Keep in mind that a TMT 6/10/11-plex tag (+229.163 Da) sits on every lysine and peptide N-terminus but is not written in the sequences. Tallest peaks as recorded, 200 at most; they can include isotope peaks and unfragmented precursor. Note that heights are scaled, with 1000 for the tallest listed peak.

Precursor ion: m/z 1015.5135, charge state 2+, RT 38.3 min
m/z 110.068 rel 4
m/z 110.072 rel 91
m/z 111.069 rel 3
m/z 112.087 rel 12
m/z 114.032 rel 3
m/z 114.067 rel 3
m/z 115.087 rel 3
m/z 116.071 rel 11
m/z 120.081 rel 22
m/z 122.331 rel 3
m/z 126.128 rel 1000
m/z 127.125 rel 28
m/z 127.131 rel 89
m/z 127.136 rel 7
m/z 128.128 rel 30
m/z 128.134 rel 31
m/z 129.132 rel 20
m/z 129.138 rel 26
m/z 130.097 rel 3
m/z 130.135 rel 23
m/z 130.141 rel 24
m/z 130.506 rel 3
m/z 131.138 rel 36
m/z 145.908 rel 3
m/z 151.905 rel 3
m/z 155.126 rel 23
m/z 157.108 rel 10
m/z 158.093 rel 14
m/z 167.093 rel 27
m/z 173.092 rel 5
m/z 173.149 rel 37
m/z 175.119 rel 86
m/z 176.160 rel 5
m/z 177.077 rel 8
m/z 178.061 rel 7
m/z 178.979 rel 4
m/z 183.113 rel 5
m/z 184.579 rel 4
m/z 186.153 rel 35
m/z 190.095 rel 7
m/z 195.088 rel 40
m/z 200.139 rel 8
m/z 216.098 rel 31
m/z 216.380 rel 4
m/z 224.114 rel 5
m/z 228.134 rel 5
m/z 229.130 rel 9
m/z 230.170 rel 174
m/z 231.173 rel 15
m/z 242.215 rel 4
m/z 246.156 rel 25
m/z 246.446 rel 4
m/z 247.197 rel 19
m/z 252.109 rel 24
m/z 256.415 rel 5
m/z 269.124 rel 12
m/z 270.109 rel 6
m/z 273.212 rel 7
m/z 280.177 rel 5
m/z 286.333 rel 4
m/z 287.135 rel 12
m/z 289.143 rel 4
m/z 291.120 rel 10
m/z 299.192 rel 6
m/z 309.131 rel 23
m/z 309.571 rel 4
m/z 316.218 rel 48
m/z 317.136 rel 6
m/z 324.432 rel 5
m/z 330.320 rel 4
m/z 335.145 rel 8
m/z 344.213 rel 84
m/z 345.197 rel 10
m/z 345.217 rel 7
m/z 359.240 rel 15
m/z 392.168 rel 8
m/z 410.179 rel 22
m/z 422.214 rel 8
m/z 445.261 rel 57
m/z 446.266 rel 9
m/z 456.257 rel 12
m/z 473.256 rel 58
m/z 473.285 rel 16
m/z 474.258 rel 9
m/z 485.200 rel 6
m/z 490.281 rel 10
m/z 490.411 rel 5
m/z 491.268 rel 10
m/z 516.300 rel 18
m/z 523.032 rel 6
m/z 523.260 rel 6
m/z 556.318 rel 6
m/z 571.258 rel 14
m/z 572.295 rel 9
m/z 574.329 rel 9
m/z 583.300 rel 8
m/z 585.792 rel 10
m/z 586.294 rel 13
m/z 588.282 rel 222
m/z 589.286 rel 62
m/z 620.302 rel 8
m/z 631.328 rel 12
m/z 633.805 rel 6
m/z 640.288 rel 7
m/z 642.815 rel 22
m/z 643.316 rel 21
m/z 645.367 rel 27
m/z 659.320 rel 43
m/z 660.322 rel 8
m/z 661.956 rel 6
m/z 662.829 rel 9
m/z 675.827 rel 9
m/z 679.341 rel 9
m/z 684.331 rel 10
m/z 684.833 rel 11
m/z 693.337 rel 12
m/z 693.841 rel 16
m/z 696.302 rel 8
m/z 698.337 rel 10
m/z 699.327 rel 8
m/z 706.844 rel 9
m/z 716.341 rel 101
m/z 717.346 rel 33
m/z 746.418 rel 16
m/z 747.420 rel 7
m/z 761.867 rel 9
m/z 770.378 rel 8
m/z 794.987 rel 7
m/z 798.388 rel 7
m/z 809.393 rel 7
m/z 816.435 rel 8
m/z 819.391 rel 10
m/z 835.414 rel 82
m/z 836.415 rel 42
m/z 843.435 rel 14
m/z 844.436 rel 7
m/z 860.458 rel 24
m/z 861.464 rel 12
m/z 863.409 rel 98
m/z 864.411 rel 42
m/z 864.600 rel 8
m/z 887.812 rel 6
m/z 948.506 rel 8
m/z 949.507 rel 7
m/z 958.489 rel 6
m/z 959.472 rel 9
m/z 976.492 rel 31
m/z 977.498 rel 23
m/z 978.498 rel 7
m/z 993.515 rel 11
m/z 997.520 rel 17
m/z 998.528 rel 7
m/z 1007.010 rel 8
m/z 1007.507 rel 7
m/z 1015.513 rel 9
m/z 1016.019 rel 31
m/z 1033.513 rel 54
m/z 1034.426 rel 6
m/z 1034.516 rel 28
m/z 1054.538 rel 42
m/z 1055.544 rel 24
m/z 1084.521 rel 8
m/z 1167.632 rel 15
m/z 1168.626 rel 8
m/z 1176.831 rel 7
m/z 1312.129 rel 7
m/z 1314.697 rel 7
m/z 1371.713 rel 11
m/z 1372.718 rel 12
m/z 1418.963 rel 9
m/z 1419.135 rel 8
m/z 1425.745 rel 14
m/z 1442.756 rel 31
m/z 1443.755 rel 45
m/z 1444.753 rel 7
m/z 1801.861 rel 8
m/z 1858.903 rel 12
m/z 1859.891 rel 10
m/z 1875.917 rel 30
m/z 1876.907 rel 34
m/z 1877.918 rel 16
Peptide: NEDAGFIGHNTATNIAR
Confidence: 99%
Theoretical neutral mass: 2029.0180 Da
Precursor mass error: -2.7 ppm
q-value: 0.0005
Protein: SMP domain-containing protein (KIW84_056655, A0A9D4X228)
Taxon: Pisum sativum
Order not shown by the fragments: none
Annotated peaks:
imm(H): 110.072
imm(R-NH3): 112.087
imm(F): 120.081
reporter ion: 126.128
reporter ion: 127.125
reporter ion: 127.131
reporter ion: 127.136
reporter ion: 128.128
reporter ion: 128.134
reporter ion: 129.132
reporter ion: 129.138
reporter ion: 130.135
reporter ion: 130.141
reporter ion: 131.138
y1-H2O: 157.108
y1-NH3: 158.093
internal GH-CO: 167.093
internal TA: 173.092
y1: 175.119
internal GH: 195.088
internal NI-CO: 200.139
internal NT: 216.098
internal HN-CO: 224.114
internal NI: 228.134
y2-NH3: 229.130
tag ion: 230.170
tag ion 13C: 231.173
y2: 246.156
internal HN: 252.109
internal NTA-H2O: 269.124
internal NTA: 287.135
internal GHN: 309.131
a1: 316.218
b1: 344.213
b1 13C: 345.217
y3: 359.240
internal GHNT: 410.179
internal IGHN: 422.214
a2: 445.261
a2 13C: 446.266
y4-NH3: 456.257
b2: 473.256
y4: 473.285
b2 13C: 474.258
y5-H2O: 556.318
b3-NH3: 571.258
y5: 574.329
b9^2: 585.792
b9^2 13C: 586.294
b3: 588.282
b3 13C: 589.286
a4: 631.328
b10-H2O^2: 633.805
b10^2: 642.815
b10^2 13C: 643.316
y6: 645.367
b4: 659.320
b4 13C: 660.322
b11-H2O^2: 684.331
b11-H2O^2 13C: 684.833
b11^2: 693.337
b11^2 13C: 693.841
b5-H2O: 698.337
b5: 716.341
b5 13C: 717.346
y7: 746.418
y7 13C: 747.420
b13-H2O^2: 770.378
a6: 835.414
a6 13C: 836.415
y8-NH3: 843.435
y8-NH3 13C: 844.436
y8: 860.458
y8 13C: 861.464
b6: 863.409
b6 13C: 864.411
b7-H2O: 958.489
b7-NH3: 959.472
b7: 976.492
b7 13C: 977.498
b7 13C2: 978.498
y9: 997.520
y9 13C: 998.528
precursor-NH3^2: 1007.010
precursor-NH3^2 13C: 1007.507
precursor^2: 1015.513
b8: 1033.513
b8 13C: 1034.516
y10: 1054.538
y10 13C: 1055.544
y11: 1167.632
y11 13C: 1168.626
y12: 1314.697
y13: 1371.713
y13 13C: 1372.718
y14: 1442.756
y14 13C: 1443.755
y14 13C2: 1444.753

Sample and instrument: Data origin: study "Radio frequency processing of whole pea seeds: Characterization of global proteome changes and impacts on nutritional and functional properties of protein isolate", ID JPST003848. Organism: Lathyrus oleraceus subsp. oleraceus. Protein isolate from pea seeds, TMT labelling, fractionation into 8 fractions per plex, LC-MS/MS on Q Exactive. Recorded for this sample: material: seed protein isolate. Proteins were subjected to digestion with trypsin. The peptide ions were fragmented by HCD; the mass spectrometer was Q Exactive.